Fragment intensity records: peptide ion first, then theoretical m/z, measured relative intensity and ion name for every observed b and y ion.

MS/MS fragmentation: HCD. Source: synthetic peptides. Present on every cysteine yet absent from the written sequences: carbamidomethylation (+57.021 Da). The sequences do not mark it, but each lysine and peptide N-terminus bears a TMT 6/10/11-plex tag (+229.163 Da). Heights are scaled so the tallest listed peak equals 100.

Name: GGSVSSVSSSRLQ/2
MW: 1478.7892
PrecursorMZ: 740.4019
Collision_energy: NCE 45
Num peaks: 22
147.0764 69 y1
260.1605 30 y2
287.1917 30 b1
344.2131 21 b2
416.2616 12 y3
431.2452 95 b3
503.2936 12 y4
530.3136 59 b4
590.3256 11 y5
597.3097 3 y12 2+
610.8253 15 b11 2+
617.3456 67 b5
677.3577 17 y6
704.3776 100 b6
776.4261 17 y7
803.4460 29 b7
863.4581 11 y8
890.4781 21 b8
950.4902 15 y9
977.5101 8 b9
1064.5421 9 b10
1193.6121 8 y12

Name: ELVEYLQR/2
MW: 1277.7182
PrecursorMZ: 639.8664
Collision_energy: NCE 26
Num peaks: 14
175.1190 72 y1
303.1775 8 y2
359.2128 49 b1
416.2616 4 y3
472.2969 27 b2
571.3653 28 b3
579.3250 70 y4
700.4079 100 b4
708.3675 18 y5
807.4359 27 y6
863.4712 74 b5
920.5200 50 y7
976.5552 59 b6
1104.6139 44 b7

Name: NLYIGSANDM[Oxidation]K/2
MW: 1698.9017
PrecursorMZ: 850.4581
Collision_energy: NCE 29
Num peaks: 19
344.2131 61 b1
376.2757 30 y1
457.2972 74 b2
523.3112 52 y2
620.3605 100 b3
733.4446 78 b4
752.3810 9 y4
790.4661 23 b5
823.4181 9 y5
877.4981 16 b6
910.4501 6 y6
948.5352 12 b7
967.4716 49 y7
1062.5781 11 b8
1080.5557 28 y8
1177.6051 77 b9
1243.6190 23 y9
1324.6405 5 b10
1356.7031 13 y10

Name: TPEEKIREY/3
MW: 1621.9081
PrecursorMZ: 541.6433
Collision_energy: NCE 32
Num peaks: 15
182.0812 6 y1
311.1237 1 y2
331.2179 27 b1
467.2249 3 y3
469.2870 21 y5 2+
522.3105 61 b5 2+
533.8083 40 y6 2+
557.3132 24 b3
578.8525 33 b6 2+
580.3090 3 y4
598.3297 3 y7 2+
646.8560 100 y8 2+
656.9031 1 b7 2+
686.3558 11 b4
1292.7048 3 y8

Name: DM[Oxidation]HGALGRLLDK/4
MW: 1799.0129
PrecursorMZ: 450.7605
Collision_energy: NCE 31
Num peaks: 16
315.1494 14 b3 2+
343.6601 13 b4 2+
345.1971 33 b1
376.2757 12 y1
379.1786 5 b5 2+
436.9365 10 y10 3+
465.8003 13 y6 2+
485.9483 10 y11 3+
491.3027 10 y2
492.2325 9 b2
522.3423 29 y7 2+
557.8609 32 y8 2+
586.3716 100 y9 2+
604.3867 4 y3
654.9011 4 y10 2+
717.4708 3 y4

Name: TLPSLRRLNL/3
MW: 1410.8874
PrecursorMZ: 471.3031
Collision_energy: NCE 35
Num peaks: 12
132.1019 9 y1
246.1448 4 y2
331.2179 30 b1
336.2192 2 y5 2+
444.3019 100 b2
449.2896 4 b6 2+
484.8036 11 y8 2+
515.3300 11 y4
527.3401 6 b7 2+
541.3456 9 y9 2+
583.8822 6 b8 2+
628.3867 60 b4

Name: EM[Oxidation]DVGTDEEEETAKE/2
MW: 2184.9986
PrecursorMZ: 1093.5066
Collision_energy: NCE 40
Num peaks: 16
359.2128 100 b1
505.3183 80 y2
506.2482 5 b2
576.3555 61 y3
621.2751 39 b3
677.4031 57 y4
720.3436 7 b4
777.3651 5 b5
806.4457 30 y5
935.4883 23 y6
993.4396 7 b7
1064.5309 16 y7
1193.5735 20 y8
1308.6005 9 y9
1466.6696 9 y11
1565.7380 5 y12

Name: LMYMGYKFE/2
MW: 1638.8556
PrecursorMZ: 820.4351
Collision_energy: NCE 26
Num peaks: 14
343.2543 91 b1
474.2948 67 b2
637.3581 48 b3
652.3867 21 y3
673.3743 96 b7 2+
746.9084 100 b8 2+
768.3986 44 b4
815.4501 11 y4
825.4200 14 b5
872.4716 54 y5
988.4833 11 b6
1003.5120 37 y6
1166.5753 38 y7
1297.6158 49 y8

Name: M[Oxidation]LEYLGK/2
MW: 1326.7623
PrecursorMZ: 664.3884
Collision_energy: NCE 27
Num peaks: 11
376.2757 42 y1
377.2056 64 b1
433.2972 74 y2
490.2897 44 b2
546.3813 42 y3
619.3323 63 b3
709.4446 100 y4
782.3956 34 b4
838.4872 50 y5
895.4797 31 b5
951.5712 61 y6

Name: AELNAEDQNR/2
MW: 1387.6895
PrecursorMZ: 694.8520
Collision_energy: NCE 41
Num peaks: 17
175.1190 48 y1
289.1619 7 y2
301.2073 27 b1
417.2205 100 y3
430.2499 70 b2
532.2474 27 y4
543.3340 30 b3
657.3769 67 b4
661.2900 7 y5
728.4140 32 b5
732.3271 13 y6
846.3701 13 y7
857.4566 23 b6
959.4541 25 y8
972.4836 49 b7
1088.4967 17 y9
1100.5421 4 b8